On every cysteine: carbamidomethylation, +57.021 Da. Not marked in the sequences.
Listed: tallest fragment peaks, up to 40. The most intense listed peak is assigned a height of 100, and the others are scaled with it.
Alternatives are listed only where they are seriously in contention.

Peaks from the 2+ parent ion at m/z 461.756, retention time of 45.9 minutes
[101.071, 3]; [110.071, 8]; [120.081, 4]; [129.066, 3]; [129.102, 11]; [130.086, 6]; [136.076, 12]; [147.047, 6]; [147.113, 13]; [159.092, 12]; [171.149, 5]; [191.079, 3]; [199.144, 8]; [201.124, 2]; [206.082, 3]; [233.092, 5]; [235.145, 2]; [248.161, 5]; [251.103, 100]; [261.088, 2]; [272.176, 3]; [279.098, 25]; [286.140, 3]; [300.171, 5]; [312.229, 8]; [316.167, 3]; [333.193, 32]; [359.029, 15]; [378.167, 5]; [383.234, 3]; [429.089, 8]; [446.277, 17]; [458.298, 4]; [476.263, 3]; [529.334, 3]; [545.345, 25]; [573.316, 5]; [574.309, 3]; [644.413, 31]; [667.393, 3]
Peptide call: DYVVLWK (almost certain)
Modifications: none
Formula: C46H67N9O11
Calculated mass: 921.4960 Da
Share of listed intensity explained: 78%
Source protein: Ferredoxin-thioredoxin reductase subunit A2, chloroplastic (FTRA2, Q8LBP6)
Species: Arabidopsis thaliana
Measured neutral mass: 921.497 Da
Order taken from the database: D1-Y2
Assigned peaks: 129.10 is y1-H2O, 130.09 is y1-NH3, 136.08 is imm(Y), 147.11 is y1, 159.09 is imm(W), 171.15 is internal-VV-CO, 199.14 is internal-VV, 251.10 is a2, 261.09 is b2-H2O, 272.18 is internal-LW-CO, 279.10 is b2, 300.17 is internal-LW, 312.23 is internal-VVL, 316.17 is y2-NH3, 333.19 is y2, 378.17 is b3, 446.28 is y3, 545.35 is y4, 644.41 is y5

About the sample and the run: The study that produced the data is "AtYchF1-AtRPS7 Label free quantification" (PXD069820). Sample from Arabidopsis thaliana. Experimental condition: material: whole seedlings; time: 11 days old. Protein digestion was performed with trypsin. The instrument was Orbitrap Fusion Lumos, and the fragmentation method was HCD.